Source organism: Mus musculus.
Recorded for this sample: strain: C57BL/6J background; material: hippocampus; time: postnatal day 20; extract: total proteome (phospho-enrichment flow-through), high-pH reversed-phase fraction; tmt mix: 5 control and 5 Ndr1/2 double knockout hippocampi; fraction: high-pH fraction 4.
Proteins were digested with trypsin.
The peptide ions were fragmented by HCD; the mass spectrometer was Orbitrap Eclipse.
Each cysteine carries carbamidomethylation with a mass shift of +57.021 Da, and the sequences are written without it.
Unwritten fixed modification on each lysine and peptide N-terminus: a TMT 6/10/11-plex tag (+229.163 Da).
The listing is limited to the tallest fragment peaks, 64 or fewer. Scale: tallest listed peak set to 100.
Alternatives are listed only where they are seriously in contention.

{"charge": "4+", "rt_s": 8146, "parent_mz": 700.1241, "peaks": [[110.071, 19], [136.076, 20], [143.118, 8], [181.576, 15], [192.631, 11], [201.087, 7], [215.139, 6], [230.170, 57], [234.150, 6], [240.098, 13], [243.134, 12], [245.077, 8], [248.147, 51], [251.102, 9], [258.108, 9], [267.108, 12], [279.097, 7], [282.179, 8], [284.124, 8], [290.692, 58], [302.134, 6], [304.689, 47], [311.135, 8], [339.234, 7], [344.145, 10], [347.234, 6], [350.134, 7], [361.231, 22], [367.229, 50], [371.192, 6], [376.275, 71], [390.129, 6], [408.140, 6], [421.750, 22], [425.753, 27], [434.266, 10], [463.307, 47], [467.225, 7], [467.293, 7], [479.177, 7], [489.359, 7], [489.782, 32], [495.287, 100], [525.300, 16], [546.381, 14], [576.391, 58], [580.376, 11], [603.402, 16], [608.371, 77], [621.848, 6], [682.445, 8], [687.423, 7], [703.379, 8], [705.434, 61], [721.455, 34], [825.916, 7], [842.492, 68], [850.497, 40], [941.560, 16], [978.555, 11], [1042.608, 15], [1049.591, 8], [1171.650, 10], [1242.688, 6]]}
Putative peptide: HQILEQAVEDYAETVHQ(deam)LSK
Estimated probability: 0.99
Mods: deamidation on Q17
Elemental formula: C118[13C]8H199N29[15N]2O40
Mass error: -1.0 ppm
Share of listed intensity explained: 87%
Backbone bonds with an ion: 17 of 19
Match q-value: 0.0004
Measured neutral mass: 2796.467 Da
Stretches of unproven order: V8-D10
Ion assignments:
495.29	b2
608.37	b3
376.28	y1
842.49	y5
705.43	y4
576.39	y3
230.17	tag ion
248.15	b2(2+)
367.23	b1
463.31	y2
304.69	b3(2+)
850.50	b5
721.46	b4
489.78	b6(2+)
425.75	b5(2+)
361.23	b4(2+)
421.75	y5(2+)
136.08	imm(Y)
110.07	imm(H)
941.56	y6
525.30	b7(2+)
1042.61	y7
240.10	EQ-18 internal
243.13	LE internal
267.11	HQ(deam) internal
978.56	b6
580.38	a3
1171.65	y8
344.15	VED internal
251.10	DY-28 internal
258.11	EQ internal
1049.59	b7
245.08	ED internal
284.12	AET-18 internal
703.38	y10(2+)
687.42	y4-18
279.10	DY internal
201.09	AE internal
467.23	ETVH internal
339.23	a1
467.29	a2
350.13	DYA internal
479.18	EDYA internal
408.14	EDY internal
621.85	y9(2+)
390.13	EDY-18 internal
215.14	LE-28 internal
1242.69	y9
371.19	LEQ internal
302.13	AET internal